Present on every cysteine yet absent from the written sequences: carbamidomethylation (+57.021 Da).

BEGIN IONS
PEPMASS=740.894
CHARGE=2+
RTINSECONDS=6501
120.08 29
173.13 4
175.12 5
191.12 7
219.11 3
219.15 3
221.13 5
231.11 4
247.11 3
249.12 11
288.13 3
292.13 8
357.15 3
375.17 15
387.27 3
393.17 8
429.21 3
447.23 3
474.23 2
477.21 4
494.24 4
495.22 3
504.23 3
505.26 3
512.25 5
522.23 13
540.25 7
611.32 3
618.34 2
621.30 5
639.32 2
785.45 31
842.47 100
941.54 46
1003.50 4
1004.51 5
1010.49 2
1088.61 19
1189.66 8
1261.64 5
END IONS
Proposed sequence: SGFTFVGPTAEVIR (near certain, 99%)
Chemical formula: C68H105N17O20
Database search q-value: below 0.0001
Source protein: Biotin carboxylase (accC, P37798)
Taxon: Pseudomonas aeruginosa
Neutral mass: 1479.773 Da
Order not shown by the fragments: S1-F3, P8-E11, V12-I13
Peaks accounted for:
y8: 842.47
y9: 941.54
y7: 785.45
immonium F: 120.08
y10: 1088.61
b4-H2O: 375.17
b5-H2O: 522.23
internal-FT: 249.12
y11: 1189.66
b4: 393.17
b3: 292.13
b5: 540.25
internal-FT-CO: 221.13
a5: 512.25
y1: 175.12
b6-H2O: 621.30
internal-FT-H2O: 231.11
y3: 387.27
a6: 611.32
b6: 639.32

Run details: The sample was prepared from Pseudomonas aeruginosa PAO1. Digestion: trypsin. Acquisition was done on Q Exactive.